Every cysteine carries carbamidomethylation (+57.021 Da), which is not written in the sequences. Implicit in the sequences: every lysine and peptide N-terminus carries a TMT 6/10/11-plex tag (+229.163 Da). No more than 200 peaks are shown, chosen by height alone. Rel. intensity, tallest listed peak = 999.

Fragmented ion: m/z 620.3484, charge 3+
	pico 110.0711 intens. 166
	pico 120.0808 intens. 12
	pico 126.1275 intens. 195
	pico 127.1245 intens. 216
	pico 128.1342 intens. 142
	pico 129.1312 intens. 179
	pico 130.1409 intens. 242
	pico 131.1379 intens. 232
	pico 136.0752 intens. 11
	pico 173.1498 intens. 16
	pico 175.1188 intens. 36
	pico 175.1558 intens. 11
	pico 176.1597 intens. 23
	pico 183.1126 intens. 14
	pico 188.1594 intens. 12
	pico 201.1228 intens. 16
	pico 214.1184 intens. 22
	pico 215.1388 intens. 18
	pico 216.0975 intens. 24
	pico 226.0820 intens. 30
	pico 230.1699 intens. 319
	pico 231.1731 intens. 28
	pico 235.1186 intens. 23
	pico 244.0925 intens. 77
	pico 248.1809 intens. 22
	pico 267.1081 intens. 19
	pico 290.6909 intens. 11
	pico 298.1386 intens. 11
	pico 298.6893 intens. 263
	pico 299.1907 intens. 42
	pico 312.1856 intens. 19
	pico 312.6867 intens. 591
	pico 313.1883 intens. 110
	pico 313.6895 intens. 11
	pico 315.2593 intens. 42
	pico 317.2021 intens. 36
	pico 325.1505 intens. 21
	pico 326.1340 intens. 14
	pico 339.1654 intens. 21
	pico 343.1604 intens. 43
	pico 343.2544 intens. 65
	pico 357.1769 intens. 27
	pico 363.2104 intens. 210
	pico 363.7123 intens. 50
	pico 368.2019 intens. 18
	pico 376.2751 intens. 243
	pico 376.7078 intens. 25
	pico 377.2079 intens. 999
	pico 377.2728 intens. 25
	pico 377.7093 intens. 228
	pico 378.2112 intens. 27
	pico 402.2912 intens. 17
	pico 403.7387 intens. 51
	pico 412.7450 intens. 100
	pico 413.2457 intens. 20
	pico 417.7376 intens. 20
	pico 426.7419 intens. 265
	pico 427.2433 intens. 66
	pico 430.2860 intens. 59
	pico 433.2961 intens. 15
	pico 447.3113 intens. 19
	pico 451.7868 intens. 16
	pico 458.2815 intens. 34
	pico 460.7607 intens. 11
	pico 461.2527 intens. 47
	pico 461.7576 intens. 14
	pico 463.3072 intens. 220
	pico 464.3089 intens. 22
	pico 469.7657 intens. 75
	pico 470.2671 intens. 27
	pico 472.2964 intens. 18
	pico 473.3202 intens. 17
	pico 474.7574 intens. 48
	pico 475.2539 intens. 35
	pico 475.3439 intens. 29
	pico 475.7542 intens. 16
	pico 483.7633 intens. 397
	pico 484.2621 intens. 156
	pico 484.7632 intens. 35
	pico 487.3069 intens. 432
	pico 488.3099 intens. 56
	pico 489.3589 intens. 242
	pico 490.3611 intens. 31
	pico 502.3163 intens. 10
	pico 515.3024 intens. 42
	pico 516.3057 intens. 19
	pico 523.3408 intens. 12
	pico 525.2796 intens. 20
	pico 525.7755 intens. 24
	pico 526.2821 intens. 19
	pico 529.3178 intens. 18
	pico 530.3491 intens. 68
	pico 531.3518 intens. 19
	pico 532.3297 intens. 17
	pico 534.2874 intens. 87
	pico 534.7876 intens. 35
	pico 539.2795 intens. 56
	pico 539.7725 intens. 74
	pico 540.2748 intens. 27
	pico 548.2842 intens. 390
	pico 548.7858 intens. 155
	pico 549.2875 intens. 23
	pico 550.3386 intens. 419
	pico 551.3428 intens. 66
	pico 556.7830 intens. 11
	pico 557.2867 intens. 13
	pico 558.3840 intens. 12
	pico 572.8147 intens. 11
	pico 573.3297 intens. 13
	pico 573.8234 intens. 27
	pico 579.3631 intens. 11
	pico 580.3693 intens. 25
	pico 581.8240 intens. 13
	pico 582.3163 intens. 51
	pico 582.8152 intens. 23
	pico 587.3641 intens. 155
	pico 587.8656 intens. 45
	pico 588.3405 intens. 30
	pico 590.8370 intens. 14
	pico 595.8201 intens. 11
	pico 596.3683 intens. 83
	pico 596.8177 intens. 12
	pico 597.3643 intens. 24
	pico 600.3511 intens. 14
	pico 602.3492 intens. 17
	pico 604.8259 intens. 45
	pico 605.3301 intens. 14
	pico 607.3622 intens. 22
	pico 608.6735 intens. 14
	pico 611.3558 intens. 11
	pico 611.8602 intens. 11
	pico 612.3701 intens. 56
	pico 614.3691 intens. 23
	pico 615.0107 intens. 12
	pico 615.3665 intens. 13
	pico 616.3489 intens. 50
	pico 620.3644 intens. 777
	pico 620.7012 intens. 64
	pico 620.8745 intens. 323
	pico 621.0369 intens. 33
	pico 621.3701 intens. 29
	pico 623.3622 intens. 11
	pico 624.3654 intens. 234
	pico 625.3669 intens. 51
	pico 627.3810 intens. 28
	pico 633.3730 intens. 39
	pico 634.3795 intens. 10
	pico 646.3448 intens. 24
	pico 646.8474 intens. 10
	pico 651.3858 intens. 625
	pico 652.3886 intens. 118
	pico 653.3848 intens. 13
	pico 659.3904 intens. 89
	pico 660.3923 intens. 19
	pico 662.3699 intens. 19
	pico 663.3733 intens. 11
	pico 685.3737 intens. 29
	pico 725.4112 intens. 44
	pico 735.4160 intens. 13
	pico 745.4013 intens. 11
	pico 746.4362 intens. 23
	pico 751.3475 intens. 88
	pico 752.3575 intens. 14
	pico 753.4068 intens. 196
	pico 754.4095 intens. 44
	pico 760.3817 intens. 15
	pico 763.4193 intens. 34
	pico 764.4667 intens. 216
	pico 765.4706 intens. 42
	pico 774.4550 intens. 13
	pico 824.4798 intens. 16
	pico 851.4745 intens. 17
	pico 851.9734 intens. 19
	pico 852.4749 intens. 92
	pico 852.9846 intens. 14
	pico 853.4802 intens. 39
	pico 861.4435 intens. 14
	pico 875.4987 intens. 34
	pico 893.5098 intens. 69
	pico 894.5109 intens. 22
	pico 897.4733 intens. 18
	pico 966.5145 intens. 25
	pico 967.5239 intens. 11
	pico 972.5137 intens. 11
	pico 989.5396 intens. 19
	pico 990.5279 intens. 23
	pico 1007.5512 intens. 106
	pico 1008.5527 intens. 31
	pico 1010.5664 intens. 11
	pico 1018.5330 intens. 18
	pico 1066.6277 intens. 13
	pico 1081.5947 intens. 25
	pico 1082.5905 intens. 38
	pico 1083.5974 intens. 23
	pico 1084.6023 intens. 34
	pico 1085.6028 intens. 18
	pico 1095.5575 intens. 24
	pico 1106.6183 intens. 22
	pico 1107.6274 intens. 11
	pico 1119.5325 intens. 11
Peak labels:
| m/z | ion |
|---|---|
| 376.2751 | y1 |
| 463.3072 | y2 |
| 550.3386 | y3 |
| 651.3858 | y4 |
| 764.4667 | y5 |
| 893.5098 | y6 |
| 1007.5512 | y7 |
| 1106.6183 | y8 |
| 317.2021 | b1 |
| 430.2860 | b2 |
| 487.3069 | b3 |
| 624.3654 | b4 |
| 312.6867 | b4 2+ |
| 753.4068 | b5 |
| 377.2079 | b5 2+ |
| 852.4749 | b6 |
| 426.7419 | b6 2+ |
| 966.5145 | b7 |
| 483.7633 | b7 2+ |
| 1095.5575 | b8 |
| 548.2842 | b8 2+ |
| 604.8259 | b9 2+ |
| 532.3297 | y3-H2O |
| 633.3730 | y4-H2O |
| 875.4987 | y6-H2O |
| 989.5396 | y7-H2O |
| 990.5279 | y7-NH3 |
| 368.2019 | b5-H2O 2+ |
| 417.7376 | b6-H2O 2+ |
| 474.7574 | b7-H2O 2+ |
| 539.2795 | b8-H2O 2+ |
| 539.7725 | b8-NH3 2+ |
| 595.8201 | b9-H2O 2+ |
| 646.3448 | b10-H2O 2+ |
| 402.2912 | a2 |
| 596.3683 | a4 |
| 725.4112 | a5 |
| 824.4798 | a6 |
| 214.1184 | int VN |
| 215.1388 | int LT |
| 216.0975 | int NE-CO |
| 226.0820 | int NE-H2O |
| 244.0925 | int NE |
| 267.1081 | int HE |
| 325.1505 | int EVN-H2O |
| 339.1654 | int NEL-H2O |
| 343.1604 | int EVN |
| 357.1769 | int NEL |
| 110.0711 | imm H |
| 230.1699 | cleaved tag |
| 126.1275 | reporter ion |
| 127.1245 | reporter ion |
| 128.1342 | reporter ion |
| 129.1312 | reporter ion |
| 130.1409 | reporter ion |
| 131.1379 | reporter ion |
| 231.1731 | cleaved tag M+1 |
| 313.1883 | b4 2+ M+1 |
| 313.6895 | b4 2+ M+2 |
| 377.7093 | b5 2+ M+1 |
| 378.2112 | b5 2+ M+2 |
| 427.2433 | b6 2+ M+1 |
| 464.3089 | y2 M+1 |
| 484.2621 | b7 2+ M+1 |
| 484.7632 | b7 2+ M+2 |
| 488.3099 | b3 M+1 |
| 540.2748 | b8-NH3 2+ M+1 |
| 548.7858 | b8 2+ M+1 |
| 549.2875 | b8 2+ M+2 |
| 551.3428 | y3 M+1 |
| 605.3301 | b9 2+ M+1 |
| 625.3669 | b4 M+1 |
| 634.3795 | y4-H2O M+1 |
| 646.8474 | b10-H2O 2+ M+1 |
| 652.3886 | y4 M+1 |
| 754.4095 | b5 M+1 |
| 765.4706 | y5 M+1 |
| 853.4802 | b6 M+1 |
| 894.5109 | y6 M+1 |
| 967.5239 | b7 M+1 |
| 1008.5527 | y7 M+1 |
| 1107.6274 | y8 M+1 |
Sequence: SLGHEVNELTSSK - very high
Elemental formula: C74[13C]8H137N19[15N]2O27
Theoretical neutral mass: 1858.0202 Da
Precursor mass error: +1.7 ppm
Matched intensity: 67%
Bonds covered: 12 of 12
Protein's organism: Mus musculus
Stretches of unproven order: none

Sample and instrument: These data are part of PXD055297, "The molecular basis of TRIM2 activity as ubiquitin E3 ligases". The study's record names Homo sapiens and Mus musculus. The sample: method: TMT isobaric labelling, high pH reversed-phase fractionation, nanoLC-MS/MS DDA; fraction: fraction 11. Enzymatic digestion was performed using trypsin. Precursors were fragmented using HCD.